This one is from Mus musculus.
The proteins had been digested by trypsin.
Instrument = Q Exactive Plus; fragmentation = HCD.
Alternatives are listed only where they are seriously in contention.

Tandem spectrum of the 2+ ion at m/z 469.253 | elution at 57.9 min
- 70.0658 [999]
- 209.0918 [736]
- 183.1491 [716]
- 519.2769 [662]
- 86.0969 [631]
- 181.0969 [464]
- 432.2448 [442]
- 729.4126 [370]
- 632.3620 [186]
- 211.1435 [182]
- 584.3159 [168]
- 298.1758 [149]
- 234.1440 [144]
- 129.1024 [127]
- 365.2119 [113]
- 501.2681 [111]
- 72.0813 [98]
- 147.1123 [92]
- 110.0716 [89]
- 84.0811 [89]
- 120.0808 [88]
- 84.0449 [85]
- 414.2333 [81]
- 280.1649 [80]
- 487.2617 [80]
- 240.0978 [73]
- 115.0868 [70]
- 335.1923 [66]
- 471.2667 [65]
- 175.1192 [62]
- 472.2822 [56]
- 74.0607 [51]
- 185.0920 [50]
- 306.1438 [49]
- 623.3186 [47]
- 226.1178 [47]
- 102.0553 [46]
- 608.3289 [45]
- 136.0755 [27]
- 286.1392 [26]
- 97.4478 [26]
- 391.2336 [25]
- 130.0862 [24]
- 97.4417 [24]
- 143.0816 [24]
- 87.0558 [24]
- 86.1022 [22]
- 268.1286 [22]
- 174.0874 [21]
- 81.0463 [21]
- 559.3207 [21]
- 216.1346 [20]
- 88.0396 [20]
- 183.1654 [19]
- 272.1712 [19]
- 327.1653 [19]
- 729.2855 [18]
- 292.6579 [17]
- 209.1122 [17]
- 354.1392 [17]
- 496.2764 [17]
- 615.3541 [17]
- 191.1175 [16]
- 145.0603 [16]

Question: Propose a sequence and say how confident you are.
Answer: [-17.0265]-QPPISPTSK
Confidence in the match: high, 99%

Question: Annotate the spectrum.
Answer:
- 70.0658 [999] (imm. P)
- 209.0918 [736] (b2)
- 183.1491 [716] (int(PI-CO))
- 519.2769 [662] (y5)
- 86.0969 [631] (imm. L/I)
- 181.0969 [464] (a2)
- 432.2448 [442] (y4)
- 729.4126 [370] (y7)
- 632.3620 [186] (y6)
- 211.1435 [182] (int(PI))
- 584.3159 [168] (unknown)
- 298.1758 [149] (int(PIS))
- 234.1440 [144] (y2)
- 129.1024 [127] (y1-H2O)
- 365.2119 [113] (y7²⁺)
- 501.2681 [111] (y5-H2O)
- 72.0813 [98] (unknown)
- 147.1123 [92] (y1)
- 110.0716 [89] (unknown)
- 84.0811 [89] (imm. K-NH3)
- 120.0808 [88] (unknown)
- 84.0449 [85] (a1)
- 414.2333 [81] (y4-H2O)
- 280.1649 [80] (int(PIS-H2O))
- 487.2617 [80] (unknown)
- 240.0978 [73] (unknown)
- 115.0868 [70] (unknown)
- 335.1923 [66] (y3)
- 471.2667 [65] (unknown)
- 175.1192 [62] (unknown)
- 472.2822 [56] (unknown)
- 74.0607 [51] (imm. T)
- 185.0920 [50] (int(SP))
- 306.1438 [49] (b3)
- 623.3186 [47] (unknown)
- 226.1178 [47] (unknown)
- 102.0553 [46] (unknown)
- 608.3289 [45] (unknown)
- 136.0755 [27] (unknown)
- 286.1392 [26] (int(SPT))
- 97.4478 [26] (unknown)
- 391.2336 [25] (unknown)
- 130.0862 [24] (y1-NH3)
- 97.4417 [24] (unknown)
- 143.0816 [24] (unknown)
- 87.0558 [24] (unknown)
- 86.1022 [22] (unknown)
- 268.1286 [22] (int(SPT-H2O))
- 174.0874 [21] (unknown)
- 81.0463 [21] (unknown)
- 559.3207 [21] (unknown)
- 216.1346 [20] (y2-H2O)
- 88.0396 [20] (unknown)
- 183.1654 [19] (unknown)
- 272.1712 [19] (unknown)
- 327.1653 [19] (unknown)
- 729.2855 [18] (unknown)
- 292.6579 [17] (unknown)
- 209.1122 [17] (unknown)
- 354.1392 [17] (unknown)
- 496.2764 [17] (int(PISPT))
- 615.3541 [17] (unknown)
- 191.1175 [16] (unknown)
- 145.0603 [16] (unknown)

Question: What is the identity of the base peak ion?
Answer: Peak at m/z 70.0658, assigned imm. P: the immonium ion of proline.

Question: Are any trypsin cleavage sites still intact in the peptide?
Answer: Zero missed sites.